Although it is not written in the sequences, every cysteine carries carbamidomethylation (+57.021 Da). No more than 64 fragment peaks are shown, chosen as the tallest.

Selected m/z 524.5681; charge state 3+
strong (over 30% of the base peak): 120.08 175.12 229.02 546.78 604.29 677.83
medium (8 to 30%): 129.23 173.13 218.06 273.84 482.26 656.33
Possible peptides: {"GCFDEFNRLEER": 0.90}
Modified residues: only the fixed ones
Chemical formula: C66H98N20O23S
Calculated monoisotopic mass: 1570.6834 Da
Error: -0.6 ppm
Organism: Homo sapiens
Observed mass: 1570.682 Da
Termini: one end was not made by the enzyme
Order taken from the database: G1-C2, F6-E11
What each peak is: 120.08 Imm-F, 175.12 y1, 218.06 b2, 482.26 y7++, 546.78 y8++, 604.29 y9++, 677.83 y10++

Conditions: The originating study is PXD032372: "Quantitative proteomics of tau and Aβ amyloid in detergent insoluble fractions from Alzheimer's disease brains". The analysed material came from Homo sapiens. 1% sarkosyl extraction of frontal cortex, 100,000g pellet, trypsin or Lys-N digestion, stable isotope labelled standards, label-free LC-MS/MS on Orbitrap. Recorded for this sample: material: frontal cortex; clinical group: Alzheimer's disease. The protease used was trypsin. Peptides were fragmented with HCD and the spectra were recorded on Orbitrap Eclipse.